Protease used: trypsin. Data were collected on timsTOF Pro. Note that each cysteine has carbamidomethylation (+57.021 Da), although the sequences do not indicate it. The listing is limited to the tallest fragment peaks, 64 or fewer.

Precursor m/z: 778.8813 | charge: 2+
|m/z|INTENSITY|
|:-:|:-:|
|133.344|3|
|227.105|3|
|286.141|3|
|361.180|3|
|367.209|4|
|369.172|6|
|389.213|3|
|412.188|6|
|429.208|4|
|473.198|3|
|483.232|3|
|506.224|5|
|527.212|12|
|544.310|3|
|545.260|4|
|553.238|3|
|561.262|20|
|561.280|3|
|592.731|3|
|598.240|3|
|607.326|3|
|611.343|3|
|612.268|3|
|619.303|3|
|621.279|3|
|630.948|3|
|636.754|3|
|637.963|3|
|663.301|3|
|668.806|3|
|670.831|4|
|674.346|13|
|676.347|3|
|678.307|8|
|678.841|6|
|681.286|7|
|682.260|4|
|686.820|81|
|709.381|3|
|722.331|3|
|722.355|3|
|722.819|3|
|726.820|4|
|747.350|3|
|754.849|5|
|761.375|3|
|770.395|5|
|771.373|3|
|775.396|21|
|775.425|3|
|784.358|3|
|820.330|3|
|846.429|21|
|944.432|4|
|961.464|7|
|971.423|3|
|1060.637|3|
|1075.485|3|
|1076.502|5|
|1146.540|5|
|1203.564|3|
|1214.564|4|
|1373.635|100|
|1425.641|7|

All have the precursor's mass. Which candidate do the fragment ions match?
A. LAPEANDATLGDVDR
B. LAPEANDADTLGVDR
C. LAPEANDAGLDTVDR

A. Matched b and y ions per candidate: 10 for A, 8 for B and 8 for C.

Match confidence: 0.99
Fragment assignments: {"int LGD": 286.141, "y3+": 389.213, "int PEAND": 527.212, "y5+": 561.262, "y6+": 674.346, "y13-NH3++": 678.307, "y13++": 686.820, "y14++": 722.331, "y7+": 775.396, "y8+": 846.429, "y9-NH3+": 944.432, "y9+": 961.464, "y10+": 1075.485, "y11+": 1146.540, "y14-H2O+": 1425.641}